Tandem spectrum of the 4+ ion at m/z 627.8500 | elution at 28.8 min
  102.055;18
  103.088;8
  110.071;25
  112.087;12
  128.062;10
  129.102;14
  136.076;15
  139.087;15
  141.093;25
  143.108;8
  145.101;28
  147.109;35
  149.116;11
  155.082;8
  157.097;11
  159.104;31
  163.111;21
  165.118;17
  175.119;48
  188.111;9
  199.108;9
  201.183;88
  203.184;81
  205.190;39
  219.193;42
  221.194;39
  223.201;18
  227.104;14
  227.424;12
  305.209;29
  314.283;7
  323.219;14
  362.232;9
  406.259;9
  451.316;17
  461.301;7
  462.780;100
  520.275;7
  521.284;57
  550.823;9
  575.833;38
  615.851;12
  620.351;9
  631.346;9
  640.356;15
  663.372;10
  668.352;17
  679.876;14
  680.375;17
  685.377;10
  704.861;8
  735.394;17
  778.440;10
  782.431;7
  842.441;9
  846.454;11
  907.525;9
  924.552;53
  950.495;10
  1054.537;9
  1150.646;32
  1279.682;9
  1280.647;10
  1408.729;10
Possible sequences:
1. [+304.2054]-TDFK[+304.2054]EEPEPGYK[+304.2054]R - 0.99
Modifications: an iTRAQ 8-plex tag on the N-terminus, an iTRAQ 8-plex tag on K4 and an iTRAQ 8-plex tag on K12; Formula: C92[13C]21H178N27[15N]3O33; Explained intensity: 40%; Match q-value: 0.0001
Assignments:
  102.055;18 E immonium
  103.088;8 ?
  110.071;25 ?
  112.087;12 R-NH3 immonium
  128.062;10 ?
  129.102;14 ?
  136.076;15 Y immonium
  139.087;15 ?
  141.093;25 ?
  143.108;8 ?
  145.101;28 ?
  147.109;35 ?
  149.116;11 ?
  155.082;8 ?
  157.097;11 ?
  159.104;31 ?
  163.111;21 ?
  165.118;17 ?
  175.119;48 y1
  188.111;9 ?
  199.108;9 ?
  201.183;88 ?
  203.184;81 ?
  205.190;39 ?
  219.193;42 ?
  221.194;39 ?
  223.201;18 ?
  227.104;14 ?
  227.424;12 ?
  305.209;29 intact tag
  314.283;7 ?
  323.219;14 ?
  362.232;9 ?
  406.259;9 b1
  451.316;17 ?
  461.301;7 ?
  462.780;100 y5(2+)
  520.275;7 ?
  521.284;57 b2
  550.823;9 b4(2+)
  575.833;38 y7(2+)
  615.851;12 ?
  620.351;9 ?
  631.346;9 y8-H2O(2+)
  640.356;15 y8(2+)
  663.372;10 y11(3+)
  668.352;17 b3
  679.876;14 b6(2+)
  680.375;17 b6(2+)+i
  685.377;10 ?
  704.861;8 y9(2+)
  735.394;17 ?
  778.440;10 ?
  782.431;7 ?
  842.441;9 ?
  846.454;11 ?
  907.525;9 y5-NH3
  924.552;53 y5
  950.495;10 ?
  1054.537;9 ?
  1150.646;32 y7
  1279.682;9 y8
  1280.647;10 ?
  1408.729;10 y9

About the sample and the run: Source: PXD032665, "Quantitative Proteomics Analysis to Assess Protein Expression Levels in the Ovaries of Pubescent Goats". This sample is of Capra hircus origin. Sample conditions: strain: Anhui white goat; material: ovary; itraq mix: prepubertal and pubertal ovaries. The peptides result from digestion with trypsin. Run on Q Exactive HF.